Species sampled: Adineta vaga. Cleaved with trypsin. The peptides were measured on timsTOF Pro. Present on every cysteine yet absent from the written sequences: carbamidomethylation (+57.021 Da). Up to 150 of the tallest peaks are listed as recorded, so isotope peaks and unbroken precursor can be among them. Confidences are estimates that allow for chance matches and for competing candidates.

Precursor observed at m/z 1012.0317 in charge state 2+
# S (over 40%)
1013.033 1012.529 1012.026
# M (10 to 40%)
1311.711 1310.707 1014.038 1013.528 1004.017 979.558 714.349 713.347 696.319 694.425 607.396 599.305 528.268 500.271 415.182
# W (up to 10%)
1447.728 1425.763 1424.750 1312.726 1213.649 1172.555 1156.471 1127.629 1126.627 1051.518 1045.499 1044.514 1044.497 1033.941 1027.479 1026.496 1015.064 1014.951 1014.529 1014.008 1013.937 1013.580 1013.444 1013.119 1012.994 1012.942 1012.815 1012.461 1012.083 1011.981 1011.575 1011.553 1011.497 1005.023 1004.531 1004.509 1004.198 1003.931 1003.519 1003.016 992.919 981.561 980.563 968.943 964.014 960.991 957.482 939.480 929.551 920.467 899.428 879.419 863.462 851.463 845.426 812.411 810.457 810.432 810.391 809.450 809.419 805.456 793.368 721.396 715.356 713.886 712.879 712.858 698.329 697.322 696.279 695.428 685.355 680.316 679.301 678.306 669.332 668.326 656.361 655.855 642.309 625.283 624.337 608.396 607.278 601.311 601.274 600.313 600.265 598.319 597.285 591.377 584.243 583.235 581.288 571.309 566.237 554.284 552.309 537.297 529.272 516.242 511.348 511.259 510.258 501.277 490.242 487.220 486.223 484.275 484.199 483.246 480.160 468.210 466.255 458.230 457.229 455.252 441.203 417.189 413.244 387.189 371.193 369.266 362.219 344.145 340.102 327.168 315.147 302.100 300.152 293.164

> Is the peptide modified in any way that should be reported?
No, nothing to report.

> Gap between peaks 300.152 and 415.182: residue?
With a residue mass of 115.027, aspartate (D) matches the gap of 115.030.

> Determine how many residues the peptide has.
Residues: 19.

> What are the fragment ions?
607.396 [y5], 694.425 [y6], 809.450 [y7], 979.558 [y9], 1126.627 [y10], 1213.649 [y11], 1310.707 [y12], 655.855 [y12^2], 1424.750 [y13], 712.879 [y13^2], 300.152 [b3], 415.182 [b4], 528.268 [b5], 599.305 [b6], 713.347 [b7], 810.391 [b8], 1044.497 [b10], 598.319 [y11-H2O^2], 510.258 [b5-H2O], 581.288 [b6-H2O], 696.319 [b7-NH3], 793.368 [b8-NH3], 879.419 [b9-H2O], 1026.496 [b10-H2O], 1027.479 [b10-NH3], 387.189 [a4], 500.271 [a5], 571.309 [a6], 685.355 [a7], 1003.016 [precursor-H2O^2], 1003.519 [precursor-NH3^2], 1012.026 [precursor^2], 302.100 [internal ADD], 344.145 [internal DDL], 501.277 [a5+i], 511.259 [b5-H2O+i], 529.272 [b5+i], 600.313 [b6+i], 601.311 [b6+2i], 608.396 [y5+i], 656.361 [y12^2+i], 695.428 [y6+i], 697.322 [b7-NH3+i], 698.329 [b7-NH3+2i], 714.349 [b7+i], 715.356 [b7+2i], 810.457 [y7+i], 980.563 [y9+i], 981.561 [y9+2i], 1004.017 [precursor-NH3^2+i], 1012.529 [precursor^2+i], 1045.499 [b10+i], 1127.629 [y10+i], 1311.711 [y12+i], 1425.763 [y13+i]

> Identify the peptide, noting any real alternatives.
1. LADDLANPSFGIDSPHLLK, high, 99%

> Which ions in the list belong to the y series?
y5, y6, y7, y9, y10, y11, y12 and y13.

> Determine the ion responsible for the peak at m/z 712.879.
It is y13^2 at m/z 712.879: the last 13 residues (NPSFGIDSPHLLK), charge 2+.

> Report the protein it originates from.
Eukaryotic translation initiation factor 4 gamma 2 (EDS130_LOCUS23590, A0A814U1I9, Adineta ricciae), residues 102 to 120 (not unique: other genes encoding it, 3).